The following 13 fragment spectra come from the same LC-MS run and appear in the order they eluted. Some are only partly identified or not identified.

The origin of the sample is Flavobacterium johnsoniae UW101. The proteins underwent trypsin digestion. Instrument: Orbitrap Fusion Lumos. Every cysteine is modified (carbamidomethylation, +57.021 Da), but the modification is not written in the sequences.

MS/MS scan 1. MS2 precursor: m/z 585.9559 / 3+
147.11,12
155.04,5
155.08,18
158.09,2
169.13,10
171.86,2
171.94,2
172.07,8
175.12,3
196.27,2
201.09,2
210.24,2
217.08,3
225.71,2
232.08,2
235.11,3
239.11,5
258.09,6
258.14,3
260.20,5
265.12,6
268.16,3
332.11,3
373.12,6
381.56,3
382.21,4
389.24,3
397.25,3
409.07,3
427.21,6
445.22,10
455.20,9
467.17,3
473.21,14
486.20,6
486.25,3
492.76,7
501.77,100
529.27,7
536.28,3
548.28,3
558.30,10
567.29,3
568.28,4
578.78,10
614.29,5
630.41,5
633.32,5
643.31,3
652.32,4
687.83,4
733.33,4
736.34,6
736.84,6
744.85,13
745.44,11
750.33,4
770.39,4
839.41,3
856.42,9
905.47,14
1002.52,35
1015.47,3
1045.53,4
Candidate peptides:
- (+26)-AGINAEENYNKEHLK, 85%
Mass error: -7.3 ppm
Marked peaks:
147.11,y1
155.08,b2
260.20,y2
268.16,b3
382.21,b4
397.25,y3
578.78,y9-H2O 2+
643.31,y10-H2O 2+
652.32,y10 2+
687.83,y11 2+
736.34,y12-NH3 2+
736.84,y12-NH3 2+ iso1
744.85,y12 2+
1045.53,y8

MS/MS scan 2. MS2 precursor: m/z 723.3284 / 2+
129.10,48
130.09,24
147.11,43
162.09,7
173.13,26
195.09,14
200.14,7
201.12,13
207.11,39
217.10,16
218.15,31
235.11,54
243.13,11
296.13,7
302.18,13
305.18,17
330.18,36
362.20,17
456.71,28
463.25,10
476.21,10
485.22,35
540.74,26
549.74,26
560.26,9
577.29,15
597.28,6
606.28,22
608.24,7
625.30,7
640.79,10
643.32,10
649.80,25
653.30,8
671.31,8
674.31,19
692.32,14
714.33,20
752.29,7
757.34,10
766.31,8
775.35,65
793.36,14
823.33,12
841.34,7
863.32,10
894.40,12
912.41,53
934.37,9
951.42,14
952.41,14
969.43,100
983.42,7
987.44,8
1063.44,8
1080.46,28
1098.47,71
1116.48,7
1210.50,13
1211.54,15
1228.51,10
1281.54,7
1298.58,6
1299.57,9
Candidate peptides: unknown

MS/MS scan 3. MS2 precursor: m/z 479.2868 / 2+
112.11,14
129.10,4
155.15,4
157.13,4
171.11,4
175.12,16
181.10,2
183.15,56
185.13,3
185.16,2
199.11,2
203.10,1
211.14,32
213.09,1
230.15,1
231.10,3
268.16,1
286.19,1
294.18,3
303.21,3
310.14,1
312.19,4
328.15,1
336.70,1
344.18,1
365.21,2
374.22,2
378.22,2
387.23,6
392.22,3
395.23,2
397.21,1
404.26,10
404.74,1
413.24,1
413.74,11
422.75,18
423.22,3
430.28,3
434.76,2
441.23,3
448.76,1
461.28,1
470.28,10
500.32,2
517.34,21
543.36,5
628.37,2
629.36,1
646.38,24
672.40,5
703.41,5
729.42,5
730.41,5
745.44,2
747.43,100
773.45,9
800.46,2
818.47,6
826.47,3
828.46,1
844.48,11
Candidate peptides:
- (+26)-LATELTKR, 55%
Marked peaks:
112.11,a1
175.12,y1
183.15,a2
203.10,int. TE-CO
211.14,b2
213.09,int. TE-H2O
230.15,int. TK
231.10,int. TE
286.19,y2-NH3
294.18,b3-H2O
303.21,y2
312.19,b3
344.18,int. TEL
365.21,y6-H2O 2+
374.22,y6 2+
387.23,y3-NH3
404.26,y3
413.24,a4
423.22,b4-H2O
441.23,b4
470.28,p-H2O 2+
500.32,y4-NH3
517.34,y4
628.37,y5-H2O
629.36,y5-NH3
646.38,y5
729.42,y6-H2O
730.41,y6-NH3
747.43,y6
800.46,y7-H2O
818.47,y7

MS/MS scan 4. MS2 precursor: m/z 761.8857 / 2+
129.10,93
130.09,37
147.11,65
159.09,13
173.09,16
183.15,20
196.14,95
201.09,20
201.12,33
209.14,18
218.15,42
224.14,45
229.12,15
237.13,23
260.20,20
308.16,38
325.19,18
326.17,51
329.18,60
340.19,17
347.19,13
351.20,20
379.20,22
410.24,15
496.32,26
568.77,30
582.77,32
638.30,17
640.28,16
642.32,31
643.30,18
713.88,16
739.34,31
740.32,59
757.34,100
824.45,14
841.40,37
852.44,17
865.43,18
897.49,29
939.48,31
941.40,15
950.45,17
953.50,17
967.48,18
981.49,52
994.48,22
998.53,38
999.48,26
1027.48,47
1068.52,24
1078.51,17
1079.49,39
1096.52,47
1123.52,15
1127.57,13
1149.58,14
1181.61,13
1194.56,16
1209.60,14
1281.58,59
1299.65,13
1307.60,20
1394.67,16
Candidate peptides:
- KLSAEEAEIE(me)YAR, 20%
- KLSAEEAE(me)IEYAR, 20%
Marked peaks (best match):
865.43,y7
994.48,y8
1123.52,y9
1194.56,y10
1281.58,y11
1394.67,y12

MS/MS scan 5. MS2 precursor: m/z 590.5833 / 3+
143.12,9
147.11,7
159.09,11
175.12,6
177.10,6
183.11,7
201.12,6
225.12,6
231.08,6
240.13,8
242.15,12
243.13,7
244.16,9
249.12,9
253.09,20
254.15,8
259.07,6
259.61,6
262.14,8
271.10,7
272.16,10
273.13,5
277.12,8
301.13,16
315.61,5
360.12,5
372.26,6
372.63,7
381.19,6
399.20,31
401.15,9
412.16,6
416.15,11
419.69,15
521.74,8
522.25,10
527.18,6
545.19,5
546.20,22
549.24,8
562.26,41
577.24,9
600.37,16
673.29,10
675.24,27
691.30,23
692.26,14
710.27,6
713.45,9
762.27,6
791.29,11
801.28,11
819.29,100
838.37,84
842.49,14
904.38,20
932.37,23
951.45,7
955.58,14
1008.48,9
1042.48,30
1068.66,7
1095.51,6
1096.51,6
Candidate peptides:
- M(ox)E(-h2o)TWESGIFEYHDK, 65%
- M(ox)ETWE(-h2o)SGIFEYHDK, 10%
- M(ox)ET(-h2o)WESGIFEYHDK, 10%
Marked peaks (best match):
147.11,y1
159.09,imm(W)
231.08,a2
249.12,int. FE-CO
253.09,int. HD
259.07,b2
262.14,y2
273.13,int. YH-CO
277.12,int. FE
301.13,int. YH
360.12,b3
381.19,y3-H2O
399.20,y3
416.15,int. YHD
419.69,y6 2+
545.19,int. EYHD
546.20,b4
562.26,y4
577.24,int. FEYH
673.29,y5-H2O
675.24,b5
691.30,y5
762.27,b6
791.29,a7
801.28,b7-H2O
819.29,b7
838.37,y6
904.38,a8
932.37,b8
951.45,y7
1008.48,y8
1095.51,y9
1096.51,y9 iso1

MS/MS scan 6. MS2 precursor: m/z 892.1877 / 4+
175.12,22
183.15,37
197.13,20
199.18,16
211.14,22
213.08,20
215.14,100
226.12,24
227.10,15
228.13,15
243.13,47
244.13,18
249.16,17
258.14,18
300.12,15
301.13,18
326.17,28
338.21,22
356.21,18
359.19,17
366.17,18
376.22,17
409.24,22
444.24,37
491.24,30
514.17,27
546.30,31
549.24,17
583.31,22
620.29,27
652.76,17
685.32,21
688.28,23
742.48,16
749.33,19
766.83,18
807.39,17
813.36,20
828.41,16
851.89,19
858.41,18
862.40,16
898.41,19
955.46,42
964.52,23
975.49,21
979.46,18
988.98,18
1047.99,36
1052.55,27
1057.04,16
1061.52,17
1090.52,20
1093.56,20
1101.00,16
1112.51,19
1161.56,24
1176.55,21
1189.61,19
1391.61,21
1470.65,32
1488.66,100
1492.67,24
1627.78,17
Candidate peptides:
- EIILCHENKSDIDEIKEEYLEGLTFHYVK as its M+1 isotope, 80%
- EIILCHEN(deam)KSDIDEIKEEYLEGLTFHYVK, 10%
Marked peaks (best match):
215.14,a2
243.13,b2
338.21,b3-H2O
356.21,b3
409.24,y3
444.24,int. KSDI
546.30,y4
549.24,int. TFHY
964.52,y8
979.46,y24 3+
1057.04,y17 2+
1093.56,y9
1189.61,y10-NH3
1627.78,y13

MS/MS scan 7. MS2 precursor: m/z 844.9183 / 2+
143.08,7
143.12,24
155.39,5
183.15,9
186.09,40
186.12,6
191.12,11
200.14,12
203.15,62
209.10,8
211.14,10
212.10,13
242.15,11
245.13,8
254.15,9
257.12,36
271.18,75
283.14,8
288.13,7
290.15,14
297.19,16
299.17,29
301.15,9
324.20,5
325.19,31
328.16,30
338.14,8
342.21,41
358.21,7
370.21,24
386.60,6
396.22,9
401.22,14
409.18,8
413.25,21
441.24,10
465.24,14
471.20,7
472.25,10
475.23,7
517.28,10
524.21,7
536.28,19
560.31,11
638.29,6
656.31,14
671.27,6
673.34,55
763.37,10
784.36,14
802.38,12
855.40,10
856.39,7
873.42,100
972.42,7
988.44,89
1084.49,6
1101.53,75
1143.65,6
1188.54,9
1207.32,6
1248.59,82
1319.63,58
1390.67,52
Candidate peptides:
- AGGIAAFIDAEHAFDR(me2), 90%
Elemental formula: C76H113N21O23
Mass error: -5.8 ppm
Marked peaks:
143.08,int. AA
186.09,b3
186.12,y1-NH3
203.15,y1
209.10,int. HA
242.15,int. GIA
271.18,a4
290.15,int. AAF
299.17,b4
301.15,y2-NH3
338.14,int. AEH
342.21,a5
370.21,b5
409.18,int. AEHA
413.25,a6
441.24,b6
465.24,y3
471.20,int. HAFD
536.28,y4
656.31,y5-NH3
673.34,y5
802.38,y6
855.40,y7-H2O
856.39,y7-NH3
873.42,y7
988.44,y8
1084.49,y9-NH3
1101.53,y9
1248.59,y10
1319.63,y11
1390.67,y12

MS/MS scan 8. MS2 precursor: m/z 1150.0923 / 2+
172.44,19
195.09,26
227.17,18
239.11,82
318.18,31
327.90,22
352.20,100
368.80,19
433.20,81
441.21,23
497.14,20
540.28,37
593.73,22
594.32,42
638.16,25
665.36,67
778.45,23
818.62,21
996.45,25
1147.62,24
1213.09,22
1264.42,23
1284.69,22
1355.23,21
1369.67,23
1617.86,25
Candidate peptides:
- THLLEAIANNIISDVYVN(deam)GNK, 80%
Marked peaks:
227.17,int. LL
239.11,b2
318.18,y3
352.20,b3
433.20,y4
594.32,b5
665.36,b6
778.45,b7
996.45,y9

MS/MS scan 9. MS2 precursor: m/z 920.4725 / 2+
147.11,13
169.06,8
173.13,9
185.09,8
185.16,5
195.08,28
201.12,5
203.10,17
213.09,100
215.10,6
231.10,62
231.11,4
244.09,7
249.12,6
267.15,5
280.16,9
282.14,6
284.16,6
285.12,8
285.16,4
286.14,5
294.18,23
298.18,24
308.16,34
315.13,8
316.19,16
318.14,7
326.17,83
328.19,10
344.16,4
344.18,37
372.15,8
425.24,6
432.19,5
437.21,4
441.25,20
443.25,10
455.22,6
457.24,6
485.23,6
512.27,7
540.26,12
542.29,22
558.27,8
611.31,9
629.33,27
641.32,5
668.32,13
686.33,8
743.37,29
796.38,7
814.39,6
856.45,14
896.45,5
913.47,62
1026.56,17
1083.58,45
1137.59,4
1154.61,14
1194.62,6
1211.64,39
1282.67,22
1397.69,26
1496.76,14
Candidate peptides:
- (ac)-TSIVDAGAGIGLNSTFFK, 75%
Marked peaks:
147.11,y1
173.13,int. SI-CO
201.12,int. SI
203.10,a2
213.09,b2-H2O
215.10,int. VD
231.10,b2
231.11,int. TF-H2O
244.09,int. DAG
249.12,int. TF
285.16,int. GLN
286.14,int. VDA
294.18,y2
315.13,int. DAGA
316.19,a3
326.17,b3-H2O
328.19,int. IVD
344.18,b3
425.24,b4-H2O
441.25,y3
443.25,b4
540.26,b5-H2O
542.29,y4
558.27,b5
611.31,b6-H2O
668.32,b7-H2O
686.33,b7
743.37,y6
796.38,b9-H2O
814.39,b9
856.45,y7
896.45,y8-NH3
913.47,y8
1026.56,y9
1083.58,y10
1137.59,y11-NH3
1154.61,y11
1282.67,y13
1397.69,y14
1496.76,y15

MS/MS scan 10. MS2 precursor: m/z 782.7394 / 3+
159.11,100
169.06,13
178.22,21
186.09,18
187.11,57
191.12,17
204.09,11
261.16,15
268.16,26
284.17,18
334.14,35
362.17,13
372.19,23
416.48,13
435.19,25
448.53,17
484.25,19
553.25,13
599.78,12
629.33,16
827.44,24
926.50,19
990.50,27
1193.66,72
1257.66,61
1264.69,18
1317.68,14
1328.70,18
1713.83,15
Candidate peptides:
- SVGQITAFDVAPAVVM(ox)FLGE(me)HK, 40%
Marked peaks:
159.11,a2
186.09,int. GQ
187.11,b2
268.16,int. VAP
284.17,y2
334.14,int. AFD
362.17,int. FDV
372.19,b4
435.19,int. TAFD
484.25,y4
629.33,y11 2+
827.44,y7-CH4SO
926.50,y8-CH4SO
990.50,y8
1193.66,y11-CH4SO
1264.69,y12-CH4SO
1328.70,y12

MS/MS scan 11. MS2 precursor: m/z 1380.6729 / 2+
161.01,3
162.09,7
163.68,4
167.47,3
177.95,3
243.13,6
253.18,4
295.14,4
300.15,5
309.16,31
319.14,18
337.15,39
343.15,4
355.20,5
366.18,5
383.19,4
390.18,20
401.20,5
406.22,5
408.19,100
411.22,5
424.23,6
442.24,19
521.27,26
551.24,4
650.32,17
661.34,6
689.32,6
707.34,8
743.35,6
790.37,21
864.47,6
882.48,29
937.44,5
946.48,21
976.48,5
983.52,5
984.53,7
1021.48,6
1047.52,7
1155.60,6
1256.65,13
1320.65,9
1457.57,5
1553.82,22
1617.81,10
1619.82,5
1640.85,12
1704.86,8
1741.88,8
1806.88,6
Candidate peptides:
- (ac)-FFALEGTFTSPTVTTATPFM(ox)IHTGK, 35%
Marked peaks:
162.09,a1
243.13,int. LE
300.15,int. LEG
309.16,a2
319.14,b2-H2O
337.15,b2
390.18,b3-H2O
401.20,int. LEGT
408.19,b3
424.23,y4-H2O
442.24,y4
521.27,b4
650.32,b5
689.32,b6-H2O
707.34,b6
743.35,int. PFM(ox)IHT
790.37,b7-H2O
882.48,y8-CH4SO
937.44,b8-H2O
946.48,y8
983.52,y9-CH4SO
1047.52,y9
1155.60,y11-CH4SO
1256.65,y12-CH4SO
1320.65,y12
1553.82,y15-CH4SO
1617.81,y15
1640.85,y16-CH4SO
1704.86,y16

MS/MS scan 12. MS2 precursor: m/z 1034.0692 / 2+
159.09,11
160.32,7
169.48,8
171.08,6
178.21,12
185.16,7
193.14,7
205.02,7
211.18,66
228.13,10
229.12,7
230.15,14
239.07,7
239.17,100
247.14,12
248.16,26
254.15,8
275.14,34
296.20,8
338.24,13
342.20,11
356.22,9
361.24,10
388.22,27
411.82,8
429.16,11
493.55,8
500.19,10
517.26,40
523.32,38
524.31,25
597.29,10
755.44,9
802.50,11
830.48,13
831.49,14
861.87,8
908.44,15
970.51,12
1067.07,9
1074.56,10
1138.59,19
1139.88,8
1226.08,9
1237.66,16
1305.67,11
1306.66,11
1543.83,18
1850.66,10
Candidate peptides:
- (+26)-VLVQGIGHVGETLVDYLTK, 40%
Marked peaks:
211.18,a2
228.13,int. VQ
230.15,y2-H2O
239.17,b2
248.16,y2
338.24,b3
361.24,y3
523.32,b5
524.31,y4
830.48,b8
1138.59,y10
1237.66,y11
1543.83,b15

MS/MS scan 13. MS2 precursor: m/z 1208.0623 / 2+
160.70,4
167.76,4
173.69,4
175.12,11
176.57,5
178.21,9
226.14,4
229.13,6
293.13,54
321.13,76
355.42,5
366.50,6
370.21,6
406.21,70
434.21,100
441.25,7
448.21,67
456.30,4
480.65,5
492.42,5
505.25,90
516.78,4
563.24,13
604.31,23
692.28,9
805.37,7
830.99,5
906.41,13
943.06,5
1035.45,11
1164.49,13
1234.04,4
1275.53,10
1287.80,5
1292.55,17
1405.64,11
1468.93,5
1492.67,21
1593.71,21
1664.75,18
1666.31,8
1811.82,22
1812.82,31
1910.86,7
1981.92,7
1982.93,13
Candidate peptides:
- (ac)-MFLAVFATSLQEETLEDGSER, 85%
Elemental formula: C105H163N25O38S
Mass error: -8.7 ppm
Marked peaks:
175.12,y1
293.13,a2
321.13,b2
406.21,a3
434.21,b3
448.21,y4
505.25,b4
563.24,y5
604.31,b5
692.28,y6
805.37,y7
906.41,y8
1035.45,y9
1164.49,y10
1275.53,y11-NH3
1292.55,y11
1405.64,y12
1492.67,y13
1593.71,y14
1664.75,y15
1811.82,y16
1812.82,y16 iso1
1981.92,y18
1982.93,y18 iso1